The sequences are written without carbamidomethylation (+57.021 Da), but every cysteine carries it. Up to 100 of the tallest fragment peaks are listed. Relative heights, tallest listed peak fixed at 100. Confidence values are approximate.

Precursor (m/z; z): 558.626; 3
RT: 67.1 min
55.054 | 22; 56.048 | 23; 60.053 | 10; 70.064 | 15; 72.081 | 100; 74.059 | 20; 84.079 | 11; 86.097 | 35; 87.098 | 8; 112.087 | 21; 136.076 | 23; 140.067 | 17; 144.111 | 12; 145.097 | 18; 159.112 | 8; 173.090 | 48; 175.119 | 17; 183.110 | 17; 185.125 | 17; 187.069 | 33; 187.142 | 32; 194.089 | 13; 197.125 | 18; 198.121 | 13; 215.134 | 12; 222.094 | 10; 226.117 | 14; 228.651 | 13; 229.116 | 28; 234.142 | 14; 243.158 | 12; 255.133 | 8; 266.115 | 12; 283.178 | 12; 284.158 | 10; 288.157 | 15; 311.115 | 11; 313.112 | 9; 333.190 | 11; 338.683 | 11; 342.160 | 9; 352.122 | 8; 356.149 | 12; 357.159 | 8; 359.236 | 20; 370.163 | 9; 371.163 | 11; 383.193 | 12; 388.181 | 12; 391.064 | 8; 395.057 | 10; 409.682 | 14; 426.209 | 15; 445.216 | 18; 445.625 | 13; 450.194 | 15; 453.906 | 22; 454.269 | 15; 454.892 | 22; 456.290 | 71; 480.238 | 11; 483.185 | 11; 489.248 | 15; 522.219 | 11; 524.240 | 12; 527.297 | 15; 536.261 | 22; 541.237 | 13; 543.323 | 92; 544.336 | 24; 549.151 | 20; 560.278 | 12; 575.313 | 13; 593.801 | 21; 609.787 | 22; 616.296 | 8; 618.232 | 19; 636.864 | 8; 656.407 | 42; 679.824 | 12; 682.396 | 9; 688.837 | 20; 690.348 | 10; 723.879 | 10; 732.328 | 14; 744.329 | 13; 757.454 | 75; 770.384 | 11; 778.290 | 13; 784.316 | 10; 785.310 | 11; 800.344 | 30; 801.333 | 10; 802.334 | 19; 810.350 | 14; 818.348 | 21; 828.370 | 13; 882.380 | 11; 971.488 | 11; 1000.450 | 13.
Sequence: TAGGTDLDSVTLSPALR
Assignment confidence: 0.90
Modified residues: none; Monoisotopic mass: 1672.8632 Da; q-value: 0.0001; From protein: ABC transporter ATP-binding protein (abcA, I3R3B0); Position in protein: 228-244
Peak identities:
immonium P 70.064
immonium V 72.081
a1 74.059
immonium L/I 86.097
immonium R-NH3 112.087
a2 145.097
b2 173.090
y1 175.119
y4++ 228.651
y3 359.236
b5 388.181
y4 456.290
y5 543.323
b7 616.296
y6 656.407
y7 757.454
b9-H2O 800.344
b9 818.348
b11-H2O 1000.450

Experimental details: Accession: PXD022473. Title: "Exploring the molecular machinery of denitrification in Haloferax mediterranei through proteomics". In terms of species, the sample is from Haloferax mediterranei ATCC 33500. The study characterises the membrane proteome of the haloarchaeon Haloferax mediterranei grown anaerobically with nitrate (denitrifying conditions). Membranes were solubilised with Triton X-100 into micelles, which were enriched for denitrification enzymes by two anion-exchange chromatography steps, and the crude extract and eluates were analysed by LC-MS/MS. Proteins were digested with trypsin. These are CID spectra.